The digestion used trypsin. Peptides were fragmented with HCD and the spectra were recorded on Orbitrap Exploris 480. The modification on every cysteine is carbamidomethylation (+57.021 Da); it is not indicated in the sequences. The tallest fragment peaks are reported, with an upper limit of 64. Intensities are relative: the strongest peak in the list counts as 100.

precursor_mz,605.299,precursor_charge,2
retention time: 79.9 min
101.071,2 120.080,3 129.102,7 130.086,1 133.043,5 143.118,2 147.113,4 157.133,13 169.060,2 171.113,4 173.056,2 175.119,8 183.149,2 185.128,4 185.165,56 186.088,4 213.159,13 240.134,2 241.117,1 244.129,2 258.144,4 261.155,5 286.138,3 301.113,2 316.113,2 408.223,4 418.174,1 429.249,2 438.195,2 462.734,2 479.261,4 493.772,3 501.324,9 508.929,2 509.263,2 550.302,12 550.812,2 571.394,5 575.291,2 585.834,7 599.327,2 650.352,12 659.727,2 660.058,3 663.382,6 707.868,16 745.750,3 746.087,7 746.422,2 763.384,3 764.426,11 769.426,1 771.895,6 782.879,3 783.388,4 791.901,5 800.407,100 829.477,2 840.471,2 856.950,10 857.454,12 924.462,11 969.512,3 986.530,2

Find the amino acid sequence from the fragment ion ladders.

Charge 2+ and m/z 605.299 put the neutral mass of the precursor at 1208.583 Da.

y-ion ladder, read starting at the C-terminus, from H2O plus a proton (19.018):
y1 147.113: +128.095 = K
y2 261.155: +114.042 = N
y3 408.223: +147.068 = F
y4 479.261: +71.038 = A
y5 550.302: +71.041 = A
y6 663.382: +113.080 = L/I
y7 764.426: +101.044 = T
y8 924.462: +160.036 = C(+57.02)
Gap from the last y ion to MH+: 285.13 = a gap that fits E + R, or V + W (order open)

The b series goes from the N-terminus, and its starting value is a proton (1.007):
b2 173.056: +172.049 = a gap that fits D + G (order open)
b3 286.138: +113.082 = L/I

Putting the steps together: [gap 172.049]LCTLAAFNK. This is not a full sequence. I and L are not distinguished.

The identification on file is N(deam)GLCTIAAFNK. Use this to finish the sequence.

Gap 172.049 -> N(deam)G (172.048)
Its calculated mass is 1208.586 Da, and the precursor gives 1208.583.

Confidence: 0.98
Annotation: 120.080 immonium F, 129.102 y1-H2O, 130.086 y1-NH3, 133.043 immonium C(cam), 147.113 y1, 173.056 b2, 244.129 y2-NH3, 258.144 a3, 261.155 y2, 286.138 b3, 408.223 y3, 462.734 y8 2+, 479.261 y4, 550.302 y5, 663.382 y6, 746.422 y7-H2O, 764.426 y7, 924.462 y8